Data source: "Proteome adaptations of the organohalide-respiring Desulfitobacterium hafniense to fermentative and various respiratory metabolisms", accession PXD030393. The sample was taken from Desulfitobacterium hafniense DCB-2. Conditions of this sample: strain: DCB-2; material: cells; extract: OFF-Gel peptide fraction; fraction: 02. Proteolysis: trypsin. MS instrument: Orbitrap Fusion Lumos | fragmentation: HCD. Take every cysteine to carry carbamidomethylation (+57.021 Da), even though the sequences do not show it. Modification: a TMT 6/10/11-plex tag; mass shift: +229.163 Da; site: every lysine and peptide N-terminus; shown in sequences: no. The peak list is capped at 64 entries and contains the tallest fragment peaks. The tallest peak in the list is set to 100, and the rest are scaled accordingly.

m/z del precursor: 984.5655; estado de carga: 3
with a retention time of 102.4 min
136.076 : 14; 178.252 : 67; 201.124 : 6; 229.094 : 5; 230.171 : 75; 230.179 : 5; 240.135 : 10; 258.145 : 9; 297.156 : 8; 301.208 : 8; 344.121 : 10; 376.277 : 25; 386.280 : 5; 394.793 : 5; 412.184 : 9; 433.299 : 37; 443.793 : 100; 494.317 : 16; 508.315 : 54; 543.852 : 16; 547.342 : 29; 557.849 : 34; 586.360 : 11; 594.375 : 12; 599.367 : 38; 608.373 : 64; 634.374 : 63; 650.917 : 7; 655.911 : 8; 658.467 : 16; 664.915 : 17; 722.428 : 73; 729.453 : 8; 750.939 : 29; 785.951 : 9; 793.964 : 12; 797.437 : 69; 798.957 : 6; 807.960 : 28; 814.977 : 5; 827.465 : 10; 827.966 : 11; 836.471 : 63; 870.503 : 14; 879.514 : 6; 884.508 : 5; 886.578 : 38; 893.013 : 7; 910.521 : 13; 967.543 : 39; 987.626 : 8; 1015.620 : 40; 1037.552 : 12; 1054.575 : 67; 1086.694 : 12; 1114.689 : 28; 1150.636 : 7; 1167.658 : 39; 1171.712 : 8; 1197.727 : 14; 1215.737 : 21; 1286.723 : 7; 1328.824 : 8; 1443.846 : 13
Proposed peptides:
#1 AKLDEVTIDGNGIISGIYSNGK (confident)
Mods: only the fixed ones
Protein: Flagellar hook protein FlgE (Dhaf_4124, B8FTP1)
Location: 305-326
Ion assignments: 443.793 = b4++, 230.171 = cleaved tag, 722.428 = b9++, 797.437 = y5, 1054.575 = y8, 608.373 = b7++, 836.471 = b12++, 634.374 = y4, 508.315 = b5++, 1015.620 = b5, 967.543 = y7, 1167.658 = y9, 886.578 = b4, 599.367 = b7-H2O++, 433.299 = y2, 557.849 = b6++, 547.342 = y3, 750.939 = b10++, 807.960 = b11++, 1114.689 = b6, 376.277 = y1, 1215.737 = b7, 664.915 = b8++, 658.467 = b2, 1197.727 = b7-H2O, 136.076 = imm. Y, 1443.846 = b9, 910.521 = y6, 1037.552 = y8-NH3, 1086.694 = a6, 827.966 = b12-NH3++, 240.135 = int(ISG-H2O), 344.121 = int(DGNG), 827.465 = b12-H2O++, 258.145 = int(ISG), 301.208 = b1, 655.911 = b8-H2O++, 987.626 = a5, 1328.824 = b8, 1150.636 = y9-NH3, 893.013 = b13++, 798.957 = b11-H2O++, 201.124 = int(VT), 386.280 = b3++, 229.094 = int(GNG), 884.508 = b13-NH3++